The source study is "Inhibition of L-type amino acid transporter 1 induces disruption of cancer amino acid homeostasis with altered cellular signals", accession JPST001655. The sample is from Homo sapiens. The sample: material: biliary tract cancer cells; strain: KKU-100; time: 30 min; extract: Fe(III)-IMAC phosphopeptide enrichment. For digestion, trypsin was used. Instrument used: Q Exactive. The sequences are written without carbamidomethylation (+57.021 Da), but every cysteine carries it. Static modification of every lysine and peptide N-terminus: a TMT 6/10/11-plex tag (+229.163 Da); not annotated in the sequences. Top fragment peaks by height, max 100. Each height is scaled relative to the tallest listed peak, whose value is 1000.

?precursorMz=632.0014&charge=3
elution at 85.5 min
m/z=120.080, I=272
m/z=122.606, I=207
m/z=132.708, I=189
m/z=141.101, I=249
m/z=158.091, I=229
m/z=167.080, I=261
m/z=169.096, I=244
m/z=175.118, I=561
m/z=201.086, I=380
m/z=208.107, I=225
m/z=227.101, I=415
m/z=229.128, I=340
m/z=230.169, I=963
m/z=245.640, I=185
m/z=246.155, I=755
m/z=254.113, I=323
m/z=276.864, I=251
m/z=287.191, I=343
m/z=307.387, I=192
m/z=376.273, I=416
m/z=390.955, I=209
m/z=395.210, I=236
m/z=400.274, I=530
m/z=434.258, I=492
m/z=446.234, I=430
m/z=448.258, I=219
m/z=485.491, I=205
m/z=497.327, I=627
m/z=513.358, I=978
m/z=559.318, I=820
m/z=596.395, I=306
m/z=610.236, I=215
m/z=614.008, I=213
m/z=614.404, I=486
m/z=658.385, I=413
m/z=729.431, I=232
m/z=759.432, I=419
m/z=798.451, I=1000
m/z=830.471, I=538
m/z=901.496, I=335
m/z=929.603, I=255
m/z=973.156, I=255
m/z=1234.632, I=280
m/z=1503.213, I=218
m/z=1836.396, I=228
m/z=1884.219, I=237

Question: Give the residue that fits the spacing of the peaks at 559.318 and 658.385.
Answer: Spacing 99.067 -> valine (V), residue mass 99.068.

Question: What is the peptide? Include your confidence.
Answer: GLLTDS[Phospho]PAATVLAEAR - 0.99

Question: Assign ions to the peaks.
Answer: 175.12 is y1 +R | 246.16 is y2 +A | 446.23 is y4 +AE | 559.32 is y5 +L | 658.39 is y6 +V | 759.43 is y7 +T | 830.47 is y8 +A | 287.19 is b1 +G | 400.27 is b2 +L | 513.36 is b3 +L | 614.40 is b4 +T | 729.43 is b5 +D | 158.09 is y1-NH3 | 229.13 is y2-NH3 | 596.40 is b4-H2O | 798.45 is b6-H3PO4 | 141.10 is PA-CO internal | 169.10 is PA internal | 201.09 is AE internal | 230.17 is cleaved tag

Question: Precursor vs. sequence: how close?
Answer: Calculated m/z: 632.0010; error: +0.6 ppm.